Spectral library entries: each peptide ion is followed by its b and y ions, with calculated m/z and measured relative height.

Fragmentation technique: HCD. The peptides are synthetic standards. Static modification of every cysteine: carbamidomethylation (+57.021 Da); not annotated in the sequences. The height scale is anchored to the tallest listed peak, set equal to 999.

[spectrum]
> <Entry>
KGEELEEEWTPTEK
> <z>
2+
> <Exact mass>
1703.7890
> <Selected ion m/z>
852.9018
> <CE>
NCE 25
ProductMz          Relative intensity assignment
========================================================
147.1128           122                y1
186.1237           29                 b2
276.1554           102                y2
315.1663           77                 b3
377.2031           73                 y3
444.2089           91                 b4
474.2558           999                y4
557.2930           180                b5
575.3035           230                y5
616.2775           15                 b10 2+
686.3356           125                b6
715.3277           11                 b12 2+
761.3828           158                y6
779.8490           28                 b13 2+
788.8543           12                 y13 2+
815.3781           127                b7
890.4254           150                y7
944.4207           164                b8
1019.4680          164                y8
1130.5000          174                b9
1148.5106          183                y9
1231.5477          565                b10
1261.5947          115                y10
1390.6372          58                 y11
1429.6482          48                 b12
1519.6798          30                 y12
1558.6908          60                 b13
1576.7013          119                y13

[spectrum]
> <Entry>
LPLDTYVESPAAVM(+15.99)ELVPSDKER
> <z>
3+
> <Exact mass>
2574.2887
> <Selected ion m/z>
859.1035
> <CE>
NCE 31
ProductMz          Relative intensity assignment
========================================================
175.1190           100                y1
211.1441           184                b2
366.1878           75                 y6 2+
432.2565           106                y3
439.2551           52                 b4
540.3028           41                 b5
547.2834           37                 y4
610.3030           60                 y10 2+
659.8372           36                 y11 2+
695.3558           81                 y12 2+
731.3682           999                y6
779.4007           131                y14 2+
822.9167           87                 y15 2+
830.4366           316                y7
887.4380           117                y16 2+
931.4771           98                 b8
936.9722           45                 y17 2+
943.5208           144                y8
1018.5039          155                y18 2+
1018.5092          155                b9
1072.5634          147                y9
1126.5411          119                y20 2+
1186.5990          66                 b11
1219.5988          142                y10
1257.6361          119                b12
1356.7046          80                 b13
1389.7042          65                 y12

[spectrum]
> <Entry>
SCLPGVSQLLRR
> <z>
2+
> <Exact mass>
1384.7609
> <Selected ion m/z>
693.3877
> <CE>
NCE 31
ProductMz          Relative intensity assignment
========================================================
175.1190           681                y1
248.0699           999                b2
361.1540           237                b3
436.2773           53                 y7 2+
513.3143           980                y9 2+
569.8564           246                y10 2+
649.8717           73                 y11 2+
772.4788           71                 y6
928.5687           54                 y8
942.4713           53                 b9
1025.6215          420                y9
1211.6565          320                b11

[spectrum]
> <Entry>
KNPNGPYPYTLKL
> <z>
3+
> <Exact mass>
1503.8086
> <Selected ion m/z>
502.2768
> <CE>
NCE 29
ProductMz          Relative intensity assignment
========================================================
132.1019           340                y1
187.1441           41                 y3 2+
256.1348           43                 b5 2+
260.1969           314                y2
304.6612           77                 b6 2+
367.7260           862                y6 2+
373.2809           127                y3
474.3286           231                y4
511.2623           994                b5
631.8426           44                 y11 2+
637.3920           300                y5
734.4447           999                y6
771.3784           418                b7
897.5081           86                 y7

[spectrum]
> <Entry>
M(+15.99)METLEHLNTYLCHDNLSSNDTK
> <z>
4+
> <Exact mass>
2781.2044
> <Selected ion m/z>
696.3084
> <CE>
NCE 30
ProductMz          Relative intensity assignment
========================================================
147.1128           320                y1
248.1605           999                y2
279.0832           285                b2
408.1258           117                b3
444.6831           80                 b7 2+
564.2624           240                y5
565.7573           320                y10 2+
645.7726           98                 y11 2+
651.2944           518                y6
677.9778           313                y17 3+
702.3146           115                y12 2+
720.9920           123                y18 3+
758.6867           101                y19 3+
764.3785           99                 y7
783.8463           230                y13 2+
792.3693           672                y20 3+
834.3701           245                y14 2+
835.3835           680                y21 3+
878.4214           321                y8
879.0636           305                y22 3+
888.3590           89                 b7
891.3916           713                y15 2+
947.9336           263                y16 2+
993.4484           324                y9
1016.4631          221                y17 2+
1130.5072          122                y10

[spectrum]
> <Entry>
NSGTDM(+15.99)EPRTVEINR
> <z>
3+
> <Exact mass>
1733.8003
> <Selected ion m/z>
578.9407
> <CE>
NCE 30
ProductMz          Relative intensity assignment
========================================================
175.1190           56                 y1
202.0822           229                b2
259.1037           30                 b3
289.1619           5                  y2
360.1514           6                  b4
402.2459           52                 y3
444.2565           20                 y7 2+
492.7829           605                y8 2+
531.2885           60                 y4
557.3042           141                y9 2+
630.3569           9                  y5
630.8219           315                y10 2+
688.3354           401                y11 2+
731.4046           25                 y6
738.8592           277                y12 2+
767.3699           999                y13 2+
810.8859           277                y14 2+

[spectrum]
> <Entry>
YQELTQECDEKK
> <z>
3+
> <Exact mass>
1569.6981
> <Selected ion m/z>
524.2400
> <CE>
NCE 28
ProductMz          Relative intensity assignment
========================================================
147.1128           62                 y1
202.6288           7                  y3 2+
275.2078           109                y2
292.1292           323                b2
340.1576           41                 y5 2+
404.2504           38                 y3
404.6789           9                  y6 2+
421.1718           87                 b3
468.7082           52                 y7 2+
519.2321           289                y8 2+
534.2559           54                 b4
575.7740           233                y9 2+
635.3035           15                 b5
640.2953           999                y10 2+
679.3079           174                y5
704.3246           280                y11 2+
763.3621           8                  b6
808.3505           201                y6
936.4091           84                 y7
1037.4568          119                y8

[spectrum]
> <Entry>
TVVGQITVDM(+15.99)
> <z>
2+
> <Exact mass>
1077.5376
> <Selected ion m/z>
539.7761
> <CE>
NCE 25
ProductMz          Relative intensity assignment
========================================================
166.0532           416                y1
201.1234           533                b2
281.0802           999                y2
300.1918           93                 b3
380.1486           203                y3
481.1963           372                y4
485.2718           87                 b5
598.3559           92                 b6
699.4036           71                 b7
878.4288           287                y8

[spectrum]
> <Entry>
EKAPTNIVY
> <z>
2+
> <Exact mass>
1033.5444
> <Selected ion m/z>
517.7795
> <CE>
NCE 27
ProductMz          Relative intensity assignment
========================================================
182.0812           865                y1
258.1448           22                 b2
281.1496           571                y2
321.1663           35                 b6 2+
329.1819           82                 b3
377.7083           368                b7 2+
394.2336           9                  y3
426.2347           100                b4
427.2425           129                b8 2+
508.2766           22                 y4
527.2824           19                 b5
609.3243           51                 y5
641.3253           360                b6
706.3770           60                 y6
754.4094           999                b7
777.4141           71                 y7
853.4778           359                b8

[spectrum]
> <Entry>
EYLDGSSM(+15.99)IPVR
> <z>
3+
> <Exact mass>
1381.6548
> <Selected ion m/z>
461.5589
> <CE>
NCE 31
ProductMz          Relative intensity assignment
========================================================
175.1190           183                y1
186.1237           75                 y3 2+
274.1874           56                 y2
293.1132           39                 b2
316.1834           5                  y5 2+
359.6995           5                  y6 2+
371.2401           999                y3
406.1973           7                  b3
484.3242           280                y4
545.7817           5                  y10 2+
631.3596           42                 y5
718.3916           24                 y6
805.4236           21                 y7
862.4451           66                 y8
977.4720           44                 y9

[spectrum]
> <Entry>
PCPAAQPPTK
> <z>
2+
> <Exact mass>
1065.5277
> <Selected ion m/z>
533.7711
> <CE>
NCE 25
ProductMz          Relative intensity assignment
========================================================
147.1128           5                  y1
258.0907           696                b2
345.2133           3                  y3
355.1435           3                  b3
405.2294           72                 y8 2+
426.1806           11                 b4
442.2660           104                y4
485.2448           143                y9 2+
497.2177           7                  b5
570.3246           11                 y5
625.2762           28                 b6
641.3617           22                 y6
712.3988           22                 y7
809.4516           999                y8
920.4294           2                  b9
969.4822           18                 y9

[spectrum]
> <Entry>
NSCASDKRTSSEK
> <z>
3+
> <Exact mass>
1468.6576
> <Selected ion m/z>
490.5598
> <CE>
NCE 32
ProductMz          Relative intensity assignment
========================================================
147.1128           370                y1
202.0822           243                b2
276.1554           25                 y2
354.1878           26                 y6 2+
362.1129           79                 b3
363.1874           29                 y3
418.2352           984                y7 2+
475.7487           49                 y8 2+
519.2647           320                y9 2+
551.2672           49                 y5
554.7833           894                y10 2+
634.7986           999                y11 2+
678.3146           620                y12 2+
707.3682           62                 y6
835.4632           101                y7
950.4902           19                 y8
1037.5222          68                 y9
1108.5593          18                 y10